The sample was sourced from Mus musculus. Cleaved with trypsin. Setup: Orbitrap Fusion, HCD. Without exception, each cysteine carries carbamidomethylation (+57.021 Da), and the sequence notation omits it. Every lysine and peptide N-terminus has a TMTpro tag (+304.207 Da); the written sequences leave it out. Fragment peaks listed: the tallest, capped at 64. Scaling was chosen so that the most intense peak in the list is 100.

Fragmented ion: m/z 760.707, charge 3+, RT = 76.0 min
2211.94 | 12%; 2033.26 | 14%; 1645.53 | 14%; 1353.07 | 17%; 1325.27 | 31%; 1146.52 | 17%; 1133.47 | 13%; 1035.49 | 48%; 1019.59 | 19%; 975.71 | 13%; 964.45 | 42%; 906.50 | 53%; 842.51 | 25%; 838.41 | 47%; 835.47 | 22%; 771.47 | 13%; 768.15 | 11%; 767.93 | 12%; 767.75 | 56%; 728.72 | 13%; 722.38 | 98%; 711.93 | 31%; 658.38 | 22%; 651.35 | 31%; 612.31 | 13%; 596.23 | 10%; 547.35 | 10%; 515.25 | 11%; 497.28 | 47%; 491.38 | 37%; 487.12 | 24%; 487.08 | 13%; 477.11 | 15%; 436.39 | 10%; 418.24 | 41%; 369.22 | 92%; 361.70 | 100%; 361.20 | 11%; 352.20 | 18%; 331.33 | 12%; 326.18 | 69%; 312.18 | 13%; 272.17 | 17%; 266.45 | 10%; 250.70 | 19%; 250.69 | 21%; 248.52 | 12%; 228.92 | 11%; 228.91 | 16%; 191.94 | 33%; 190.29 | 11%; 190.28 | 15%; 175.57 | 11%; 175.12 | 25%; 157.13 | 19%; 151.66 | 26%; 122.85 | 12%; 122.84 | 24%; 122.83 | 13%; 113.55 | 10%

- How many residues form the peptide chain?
  It contains 19 residues.

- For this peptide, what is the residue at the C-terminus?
  It is arginine (R).

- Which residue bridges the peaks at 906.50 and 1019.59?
  The peaks are 113.09 apart, matching leucine or isoleucine (L/I) with residue mass 113.08.

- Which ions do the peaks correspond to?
  b4 (722.38) | y3 (369.22) | b6 (906.50) | y11-H3PO4 (1035.49) | y5 (497.28) | y8 (838.41) | y10-H3PO4 (964.45) | b3 (651.35) | y1 (175.12) | b6-CH4SO (842.51) | b4-CH4SO (658.38) | b5 (835.47) | b7 (1019.59) | y3-NH3 (352.20) | y2 (272.17) | b5-CH4SO (771.47) | y6 (612.31) | y11 (1133.47)

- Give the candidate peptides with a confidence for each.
  M(+15.99)AQALALQAGS(+79.97)PEDGAPPR
Est. probability: 0.99

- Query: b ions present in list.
  b3, b4, b5, b6 and b7.

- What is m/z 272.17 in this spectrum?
  That peak, m/z 272.17, is y2: the last 2 residues (PR), charge 1+.

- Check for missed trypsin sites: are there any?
  Zero.